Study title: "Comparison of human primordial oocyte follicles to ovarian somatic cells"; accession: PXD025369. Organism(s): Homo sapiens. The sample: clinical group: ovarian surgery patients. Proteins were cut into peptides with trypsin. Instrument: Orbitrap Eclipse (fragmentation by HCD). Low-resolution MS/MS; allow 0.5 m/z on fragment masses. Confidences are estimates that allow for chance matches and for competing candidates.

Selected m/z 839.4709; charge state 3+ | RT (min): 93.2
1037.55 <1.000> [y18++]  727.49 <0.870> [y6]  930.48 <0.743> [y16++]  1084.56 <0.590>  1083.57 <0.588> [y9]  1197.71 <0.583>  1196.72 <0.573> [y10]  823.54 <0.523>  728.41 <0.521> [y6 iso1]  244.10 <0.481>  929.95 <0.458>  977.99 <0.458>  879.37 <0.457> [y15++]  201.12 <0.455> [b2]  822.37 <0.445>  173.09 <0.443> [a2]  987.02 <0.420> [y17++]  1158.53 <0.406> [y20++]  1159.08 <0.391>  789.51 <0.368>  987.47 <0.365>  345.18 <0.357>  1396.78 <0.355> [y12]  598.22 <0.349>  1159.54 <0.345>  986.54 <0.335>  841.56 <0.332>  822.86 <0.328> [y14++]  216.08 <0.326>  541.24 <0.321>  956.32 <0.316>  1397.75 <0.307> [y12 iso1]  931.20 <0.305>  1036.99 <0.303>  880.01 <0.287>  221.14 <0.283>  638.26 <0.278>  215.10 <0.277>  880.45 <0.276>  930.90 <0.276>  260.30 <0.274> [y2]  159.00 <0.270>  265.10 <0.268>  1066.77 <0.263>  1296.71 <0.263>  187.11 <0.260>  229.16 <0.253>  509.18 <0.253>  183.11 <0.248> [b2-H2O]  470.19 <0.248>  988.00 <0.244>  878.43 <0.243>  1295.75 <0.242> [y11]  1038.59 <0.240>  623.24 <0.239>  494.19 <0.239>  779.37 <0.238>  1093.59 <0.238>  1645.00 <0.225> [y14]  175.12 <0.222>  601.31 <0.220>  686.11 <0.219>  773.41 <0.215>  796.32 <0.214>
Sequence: VTNETLTLTFTVLQDIPVRDLK
Probability correct: 99%
Modified residues: none; Elemental formula: C113H190N28O36; Calculated mass: 2515.3898 Da; Intensity explained: 37%; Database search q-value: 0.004; From protein: Alpha-2-macroglobulin (A2M, Q7SIH1); Position in protein: 1458-1479; Protein's organism: Bos taurus; Order taken from the database: V1-T2, N3-E4, T9-F10, Q14-I16, P17-D20, L21-K22